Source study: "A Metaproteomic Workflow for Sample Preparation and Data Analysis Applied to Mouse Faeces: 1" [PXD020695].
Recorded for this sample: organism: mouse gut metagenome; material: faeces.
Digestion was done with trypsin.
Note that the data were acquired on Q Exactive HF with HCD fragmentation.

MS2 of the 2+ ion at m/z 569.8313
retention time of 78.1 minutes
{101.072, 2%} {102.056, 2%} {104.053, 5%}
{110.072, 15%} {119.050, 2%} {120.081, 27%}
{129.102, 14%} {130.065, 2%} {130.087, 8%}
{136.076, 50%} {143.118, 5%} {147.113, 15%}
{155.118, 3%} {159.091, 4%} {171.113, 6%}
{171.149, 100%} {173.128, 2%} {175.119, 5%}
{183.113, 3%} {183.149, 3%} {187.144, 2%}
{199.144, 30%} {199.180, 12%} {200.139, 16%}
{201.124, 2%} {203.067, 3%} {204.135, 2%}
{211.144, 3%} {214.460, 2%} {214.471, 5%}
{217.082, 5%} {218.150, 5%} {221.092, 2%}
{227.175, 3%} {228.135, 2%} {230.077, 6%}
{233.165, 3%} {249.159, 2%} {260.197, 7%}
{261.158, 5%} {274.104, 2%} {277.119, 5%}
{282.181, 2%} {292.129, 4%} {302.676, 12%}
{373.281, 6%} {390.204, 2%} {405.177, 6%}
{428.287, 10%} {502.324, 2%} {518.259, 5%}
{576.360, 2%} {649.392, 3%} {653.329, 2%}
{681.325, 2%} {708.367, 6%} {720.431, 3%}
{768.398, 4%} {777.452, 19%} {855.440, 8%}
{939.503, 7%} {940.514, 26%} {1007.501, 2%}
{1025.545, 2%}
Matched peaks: no ion series assigned
Peptide candidates: not identified